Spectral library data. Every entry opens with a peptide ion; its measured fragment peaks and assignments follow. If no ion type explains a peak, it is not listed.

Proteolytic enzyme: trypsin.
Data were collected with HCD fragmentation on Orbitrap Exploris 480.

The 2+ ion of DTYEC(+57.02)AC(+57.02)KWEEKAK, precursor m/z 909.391
129.102 <99> y1-H2O
136.075 <100> immonium Y
147.112 <27> y1
217.081 <21> b2
218.149 <70> y2
293.112 <26> YE internal
346.244 <40> y3
362.133 <53> b3-H2O
380.144 <20> b3
475.286 <39> y4
509.186 <27> b4
604.331 <27> y5
655.303 <38> y10 2+
719.824 <35> y11 2+
790.408 <43> y6
801.355 <64> y12 2+
827.334 <22> b13-H2O 2+
836.340 <57> b13 2+
851.880 <53> y13 2+
918.508 <25> y7
1078.530 <42> y8
1149.570 <39> y9
1214.456 <21> b9
1309.600 <49> y10
1343.502 <31> b10
1438.644 <27> y11
1472.545 <32> b11
Estimated probability: 99%

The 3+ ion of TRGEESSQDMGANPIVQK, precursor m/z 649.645
101.071 <21> immonium Q
104.053 <49> immonium M
129.102 <34> y1-H2O
147.112 <29> y1
275.171 <21> y2
374.238 <26> y3
495.709 <34> b9 2+
573.265 <44> b5
584.375 <69> y5
632.295 <19> a6
660.294 <39> b6
698.420 <36> y6
729.315 <18> b7-H2O
747.326 <34> b7
769.460 <19> y7
826.477 <100> y8
875.383 <20> b8
957.519 <25> y9
990.410 <97> b9
1072.544 <31> y10
Estimated probability: 99%